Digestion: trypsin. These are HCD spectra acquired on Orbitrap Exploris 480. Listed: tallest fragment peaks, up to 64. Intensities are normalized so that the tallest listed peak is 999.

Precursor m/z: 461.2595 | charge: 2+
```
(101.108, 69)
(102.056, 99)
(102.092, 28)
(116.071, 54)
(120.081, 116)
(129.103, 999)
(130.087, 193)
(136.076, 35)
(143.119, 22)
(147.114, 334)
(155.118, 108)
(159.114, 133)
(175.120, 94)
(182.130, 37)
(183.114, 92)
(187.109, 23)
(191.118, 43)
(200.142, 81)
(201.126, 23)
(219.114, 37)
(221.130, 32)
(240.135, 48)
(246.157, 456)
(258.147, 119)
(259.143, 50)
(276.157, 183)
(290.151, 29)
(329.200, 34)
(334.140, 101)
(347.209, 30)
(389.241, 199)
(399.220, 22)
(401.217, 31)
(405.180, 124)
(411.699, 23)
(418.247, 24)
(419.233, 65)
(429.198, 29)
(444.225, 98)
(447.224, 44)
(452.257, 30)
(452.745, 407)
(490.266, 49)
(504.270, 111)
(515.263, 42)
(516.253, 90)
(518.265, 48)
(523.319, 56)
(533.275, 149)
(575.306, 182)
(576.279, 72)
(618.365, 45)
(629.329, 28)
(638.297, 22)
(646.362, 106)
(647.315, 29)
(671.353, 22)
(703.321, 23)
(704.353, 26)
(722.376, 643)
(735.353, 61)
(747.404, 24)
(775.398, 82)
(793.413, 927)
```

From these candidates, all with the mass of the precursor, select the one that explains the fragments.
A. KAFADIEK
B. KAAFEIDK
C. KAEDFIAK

A. For the b and y ions, the match counts are 13 for A, 7 for B and 6 for C.

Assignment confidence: 99%
What each peak is: a1+ at 101.108, immonium E at 102.056, immonium F at 120.081, y1-H2O+ at 129.103, y1-NH3+ at 130.087, y1+ at 147.114, b2-H2O+ at 182.130, b2-NH3+ at 183.114, int. AF-CO at 191.118, b2+ at 200.142, int. AF at 219.114, y2-H2O+ at 258.147, y2+ at 276.157, int. AFA at 290.151, b3-H2O+ at 329.200, int. FAD at 334.140, b3+ at 347.209, y3+ at 389.241, b4-NH3+ at 401.217, int. AFAD at 405.180, b4+ at 418.247, int. ADIE at 429.198, int. FADI at 447.224, parent-H2O++ at 452.257, parent-NH3++ at 452.745, y4+ at 504.270, b5-H2O+ at 515.263, b5-NH3+ at 516.253, b5+ at 533.275, y5+ at 575.306, a6+ at 618.365, b6-NH3+ at 629.329, b6+ at 646.362, y6+ at 722.376, a7+ at 747.404, b7+ at 775.398, y7+ at 793.413